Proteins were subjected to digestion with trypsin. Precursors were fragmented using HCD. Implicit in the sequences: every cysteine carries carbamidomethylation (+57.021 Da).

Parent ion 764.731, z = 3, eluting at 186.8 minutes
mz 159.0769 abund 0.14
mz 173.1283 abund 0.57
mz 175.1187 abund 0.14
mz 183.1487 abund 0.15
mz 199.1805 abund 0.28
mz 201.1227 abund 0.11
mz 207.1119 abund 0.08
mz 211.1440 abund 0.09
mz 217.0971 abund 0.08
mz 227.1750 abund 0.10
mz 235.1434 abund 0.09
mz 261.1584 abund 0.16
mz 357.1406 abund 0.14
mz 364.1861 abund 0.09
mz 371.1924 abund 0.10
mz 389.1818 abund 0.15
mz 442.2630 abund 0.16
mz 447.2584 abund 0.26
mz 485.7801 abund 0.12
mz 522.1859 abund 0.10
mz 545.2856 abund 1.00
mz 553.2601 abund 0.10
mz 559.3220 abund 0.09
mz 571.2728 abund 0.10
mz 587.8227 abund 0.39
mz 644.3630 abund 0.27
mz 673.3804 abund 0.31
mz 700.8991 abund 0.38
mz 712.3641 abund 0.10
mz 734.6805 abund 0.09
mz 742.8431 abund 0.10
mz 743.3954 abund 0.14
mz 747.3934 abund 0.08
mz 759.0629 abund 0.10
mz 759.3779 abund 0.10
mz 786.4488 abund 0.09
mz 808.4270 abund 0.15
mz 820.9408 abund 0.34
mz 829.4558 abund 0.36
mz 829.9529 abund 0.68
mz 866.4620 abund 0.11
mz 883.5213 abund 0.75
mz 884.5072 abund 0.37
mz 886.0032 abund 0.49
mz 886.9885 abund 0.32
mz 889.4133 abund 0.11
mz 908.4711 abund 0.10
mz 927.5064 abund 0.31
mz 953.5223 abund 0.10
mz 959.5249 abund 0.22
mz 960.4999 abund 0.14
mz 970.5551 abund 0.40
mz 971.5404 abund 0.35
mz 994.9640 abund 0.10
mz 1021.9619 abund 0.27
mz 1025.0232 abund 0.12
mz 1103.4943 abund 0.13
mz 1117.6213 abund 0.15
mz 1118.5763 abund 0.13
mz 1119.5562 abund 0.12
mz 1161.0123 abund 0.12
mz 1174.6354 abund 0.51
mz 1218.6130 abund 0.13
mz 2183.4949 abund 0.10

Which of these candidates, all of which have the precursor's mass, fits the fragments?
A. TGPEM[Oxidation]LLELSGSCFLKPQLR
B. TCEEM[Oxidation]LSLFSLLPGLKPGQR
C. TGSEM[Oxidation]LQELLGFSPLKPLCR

Candidate C. Looking at matched b and y ions, we get 2 for A, 1 for B and 18 for C.

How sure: 99%
Interpreted peaks: 159.0769 b2 | 175.1187 y1 | 183.1487 internal PL-CO | 199.1805 internal LL-CO | 211.1440 internal PL | 227.1750 internal LL | 357.1406 b4-H2O | 371.1924 internal LQE | 389.1818 internal GFSP | 442.2630 y7^2 | 485.7801 y8^2 | 522.1859 b5 | 545.2856 y4 | 559.3220 y9^2 | 571.2728 b6-CH4SO | 587.8227 y10^2 | 644.3630 y11^2 | 673.3804 y5 | 700.8991 y12^2 | 743.3954 prec-CH4SO^3 | 759.0629 prec-NH3^3 | 820.9408 y14-NH3^2 | 829.4558 y14^2 | 829.9529 y14^2 M+1 | 883.5213 y7 | 886.0032 y15^2 | 953.5223 y8-NH3 | 959.5249 y16^2 | 970.5551 y8 | 1117.6213 y9 | 1174.6354 y10